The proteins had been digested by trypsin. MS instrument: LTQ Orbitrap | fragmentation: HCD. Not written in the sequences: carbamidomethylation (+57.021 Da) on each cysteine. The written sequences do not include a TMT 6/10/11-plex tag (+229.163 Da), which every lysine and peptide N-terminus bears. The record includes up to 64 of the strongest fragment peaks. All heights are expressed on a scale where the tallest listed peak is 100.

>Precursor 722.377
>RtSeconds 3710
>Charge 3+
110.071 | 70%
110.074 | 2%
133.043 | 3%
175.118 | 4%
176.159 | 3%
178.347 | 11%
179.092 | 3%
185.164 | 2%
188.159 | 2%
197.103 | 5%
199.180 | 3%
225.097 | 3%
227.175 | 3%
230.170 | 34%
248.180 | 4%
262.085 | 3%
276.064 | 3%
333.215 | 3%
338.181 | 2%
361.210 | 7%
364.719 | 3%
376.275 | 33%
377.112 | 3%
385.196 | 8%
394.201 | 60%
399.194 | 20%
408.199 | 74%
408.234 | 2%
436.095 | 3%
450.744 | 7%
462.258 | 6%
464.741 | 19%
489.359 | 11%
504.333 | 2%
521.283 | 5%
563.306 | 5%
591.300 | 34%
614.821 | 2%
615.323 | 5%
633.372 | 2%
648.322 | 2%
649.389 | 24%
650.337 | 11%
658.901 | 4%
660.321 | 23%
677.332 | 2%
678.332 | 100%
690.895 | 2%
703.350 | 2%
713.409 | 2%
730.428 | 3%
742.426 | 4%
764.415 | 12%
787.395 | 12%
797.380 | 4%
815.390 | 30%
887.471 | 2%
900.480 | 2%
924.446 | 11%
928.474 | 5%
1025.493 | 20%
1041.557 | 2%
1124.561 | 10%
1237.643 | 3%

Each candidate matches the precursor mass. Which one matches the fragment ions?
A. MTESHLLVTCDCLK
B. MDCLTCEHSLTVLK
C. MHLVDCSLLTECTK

A

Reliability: high, 99%
Matched peaks:
110.071: immonium H
133.043: immonium C(cam)
197.103: internal SH-CO
199.180: internal LL-CO
225.097: internal SH
227.175: internal LL
230.170: intact tag
262.085: internal TC
276.064: internal CD
333.215: a1
338.181: internal SHL
361.210: b1
376.275: y1
377.112: internal TCD
399.194: b5-H2O^2+
408.199: b5^2+
436.095: internal CDC
462.258: b2
464.741: b6^2+
489.359: y2
521.283: b7^2+
563.306: a3
591.300: b3
649.389: y3
650.337: a4
660.321: b4-H2O
678.332: b4
764.415: y4
787.395: a5
797.380: b5-H2O
815.390: b5
900.480: a6
924.446: y5
928.474: b6
1025.493: y6
1041.557: b7
1124.561: y7
1237.643: y8